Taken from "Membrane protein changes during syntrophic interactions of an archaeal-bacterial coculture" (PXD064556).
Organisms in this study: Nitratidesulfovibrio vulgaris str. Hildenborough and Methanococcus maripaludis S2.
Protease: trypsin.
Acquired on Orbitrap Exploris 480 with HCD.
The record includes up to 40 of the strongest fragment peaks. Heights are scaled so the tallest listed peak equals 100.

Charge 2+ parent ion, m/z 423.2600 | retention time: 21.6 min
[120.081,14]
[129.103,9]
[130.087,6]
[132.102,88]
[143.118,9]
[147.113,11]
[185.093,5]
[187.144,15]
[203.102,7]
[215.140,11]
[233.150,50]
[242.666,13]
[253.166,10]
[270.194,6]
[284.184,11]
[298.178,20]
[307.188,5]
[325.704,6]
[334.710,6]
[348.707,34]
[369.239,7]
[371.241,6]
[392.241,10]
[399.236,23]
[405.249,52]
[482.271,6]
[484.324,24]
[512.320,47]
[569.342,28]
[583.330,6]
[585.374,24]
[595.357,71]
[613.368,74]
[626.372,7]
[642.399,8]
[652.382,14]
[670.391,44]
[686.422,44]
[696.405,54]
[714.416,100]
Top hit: LREITTI (confidence 98%)
Modifications: none | Mass error: +4.3 ppm | Protein: Methyl-coenzyme M reductase subunit gamma (mcrG, Q6LWZ6) | Residues: 214-220 | Specificity: one end was not made by the enzyme | Order not shown by the fragments: L1-R2
Peak labels:
132.102,y1
185.093,int TT-18
203.102,int TT
215.140,y2-18
233.150,y2
253.166,b2-17
270.194,b2
307.188,b5(2+)
348.707,b6-18(2+)
371.241,a3
399.236,b3
484.324,a4
512.320,b4
585.374,a5
595.357,b5-18
613.368,b5
686.422,a6
696.405,b6-18
714.416,b6